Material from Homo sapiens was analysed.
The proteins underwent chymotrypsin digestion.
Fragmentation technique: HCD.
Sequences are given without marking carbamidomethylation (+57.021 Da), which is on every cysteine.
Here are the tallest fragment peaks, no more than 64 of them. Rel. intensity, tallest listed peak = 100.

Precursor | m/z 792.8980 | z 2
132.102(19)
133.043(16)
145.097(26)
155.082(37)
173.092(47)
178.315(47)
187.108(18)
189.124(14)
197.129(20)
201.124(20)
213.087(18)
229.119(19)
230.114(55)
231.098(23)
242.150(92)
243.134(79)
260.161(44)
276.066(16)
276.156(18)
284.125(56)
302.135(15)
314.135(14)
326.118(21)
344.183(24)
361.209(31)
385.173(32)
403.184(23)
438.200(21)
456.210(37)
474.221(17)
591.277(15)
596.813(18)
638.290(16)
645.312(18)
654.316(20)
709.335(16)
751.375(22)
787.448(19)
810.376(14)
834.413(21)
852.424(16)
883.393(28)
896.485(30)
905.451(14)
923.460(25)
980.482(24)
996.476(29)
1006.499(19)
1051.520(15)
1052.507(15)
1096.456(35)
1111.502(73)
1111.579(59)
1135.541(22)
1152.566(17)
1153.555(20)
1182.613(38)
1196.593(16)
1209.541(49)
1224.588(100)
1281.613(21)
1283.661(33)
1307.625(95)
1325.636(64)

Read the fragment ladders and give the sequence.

The precursor's neutral mass is 1583.781 Da, given m/z 792.8980 and charge 2+.

Beginning at water plus a proton (19.018), read the y ions from the C-terminus:
y1 132.102: +113.084 = L/I
y2 260.161: +128.059 = Q
y3 361.209: +101.048 = T
y(n) 896.485: +535.276 = a gap, not read here
y(n) 1111.579: +215.094 = a gap consistent with N + T, or Q + S
y(n) 1182.613: +71.034 = A
y(n) 1283.661: +101.048 = T
Going from the last y ion to the whole peptide (MH+): 301.13 = a gap, not read here

b series, N-terminal end first, starting from the mass of a proton (1.007):
b2 173.092: +172.085 = a gap consistent with A + T
b3 302.135: +129.043 = E
b4 403.184: +101.049 = T
b5 474.221: +71.037 = A
b(n) 883.393: +409.172 = a gap, not read here
b(n) 996.476: +113.083 = L/I
b(n) 1111.502: +115.026 = D
b(n) 1224.588: +113.086 = L/I
b(n) 1325.636: +101.048 = T
Gap from the last b ion to MH+ - H2O: 241.14 = a gap consistent with L/I + Q

The complement of y 896.485 lies 194.08 from b 883.393: a gap consistent with G + H

Combined: {172.085}ETA{215.094}{194.08}LDLTQL. These steps give only the mass of each gap. Mass does not tell L from I, so L stands for either.

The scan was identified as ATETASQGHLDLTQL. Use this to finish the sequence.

AT accounts for the 172.085 gap (calc. 172.085).
SQ accounts for the 215.094 gap (calc. 215.091).
GH accounts for the 194.08 gap (calc. 194.080).
Whole peptide: calculated 1583.779 Da, measured 1583.781.

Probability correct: 0.99
Annotated peaks:
y1: 132.10
a2: 145.10
b2-H2O: 155.08
b2: 173.09
internal LD-CO: 201.12
internal TE-H2O: 213.09
internal LD: 229.12
internal TQ: 230.11
internal TE: 231.10
y2-H2O: 242.15
y2-NH3: 243.13
y2: 260.16
b3-H2O: 284.13
b3: 302.14
y3-NH3: 344.18
y3: 361.21
b4-H2O: 385.17
b4: 403.18
b5-H2O: 456.21
b5: 474.22
b13-H2O 2+: 654.32
b9: 883.39
y8: 896.49
b10: 996.48
b11: 1111.50
y10: 1111.58
y11: 1182.61
a12: 1196.59
b12: 1224.59
y12: 1283.66
b13-H2O: 1307.63
b13: 1325.64